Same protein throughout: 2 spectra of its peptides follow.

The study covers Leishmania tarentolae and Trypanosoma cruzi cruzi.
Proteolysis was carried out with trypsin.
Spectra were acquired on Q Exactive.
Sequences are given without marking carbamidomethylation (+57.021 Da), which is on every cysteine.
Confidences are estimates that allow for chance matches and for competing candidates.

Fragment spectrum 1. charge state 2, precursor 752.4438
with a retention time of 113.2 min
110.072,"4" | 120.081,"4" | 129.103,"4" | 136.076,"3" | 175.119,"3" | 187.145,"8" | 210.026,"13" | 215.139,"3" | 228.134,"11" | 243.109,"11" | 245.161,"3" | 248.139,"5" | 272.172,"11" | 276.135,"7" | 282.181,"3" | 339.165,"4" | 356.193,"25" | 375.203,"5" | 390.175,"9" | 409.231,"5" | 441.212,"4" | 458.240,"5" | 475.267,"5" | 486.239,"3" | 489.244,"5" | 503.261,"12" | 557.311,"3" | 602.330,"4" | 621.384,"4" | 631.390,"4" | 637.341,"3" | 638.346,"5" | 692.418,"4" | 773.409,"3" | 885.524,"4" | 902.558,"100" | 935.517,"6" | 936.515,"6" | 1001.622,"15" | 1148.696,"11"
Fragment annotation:
- 175.12: y1 +R
- 272.17: y2 +P
- 409.23: y3 +H
- 621.38: y5 +LV
- 692.42: y6 +A
- 902.56: y8 +PL
- 1001.62: y9 +V
- 1148.70: y10 +F
- 228.13: b2 +LN
- 356.19: b3 +Q
- 503.26: b4 +F
- 602.33: b5 +V
- 885.52: y8-NH3
- 339.17: b3-NH3
- 486.24: b4-NH3
- 475.27: a4
- 243.11: NQ internal
- 248.14: QF-CO internal
- 276.14: QF internal
- 282.18: PLA internal
- 375.20: QFV internal
- 390.18: NQF internal
- 489.24: NQFV internal
- 631.39: PLALVH internal
- 110.07: imm. H
- 120.08: imm. F
Possible peptides: {"LNQFVPLALVHPR": "confident"}

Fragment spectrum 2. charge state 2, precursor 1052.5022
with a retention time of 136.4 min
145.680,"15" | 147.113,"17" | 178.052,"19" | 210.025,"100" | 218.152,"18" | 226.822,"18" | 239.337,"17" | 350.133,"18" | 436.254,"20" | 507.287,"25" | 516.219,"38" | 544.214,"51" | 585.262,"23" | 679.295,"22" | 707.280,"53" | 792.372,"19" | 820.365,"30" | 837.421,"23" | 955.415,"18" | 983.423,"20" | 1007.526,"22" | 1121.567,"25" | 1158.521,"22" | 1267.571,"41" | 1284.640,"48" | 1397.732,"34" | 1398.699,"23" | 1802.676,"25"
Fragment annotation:
- 147.11: y1 +K
- 218.15: y2 +A
- 436.25: y4 +AF
- 507.29: y5 +A
- 837.42: y8 +MQA
- 1007.53: y10 +AV
- 1121.57: y11 +N
- 1284.64: y12 +Y
- 1397.73: y13 +I
- 544.21: b5
- 707.28: b6 +Y
- 820.37: b7 +I
- 983.42: b8 +Y
- 1267.57: b11 +NAV
- 516.22: a5
Possible peptides: {"YGADHYIYNAVMQAAAFAK": "confident"}

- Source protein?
  Mitochondrial RNA binding complex 1 subunit (LtaPh_2119400, A0A640KLW5, Leishmania tarentolae).

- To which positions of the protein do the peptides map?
  LNQFVPLALVHPR (38-50), YGADHYIYNAVMQAAAFAK (140-158).

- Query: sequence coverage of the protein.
  32 of 340 residues covered (9%).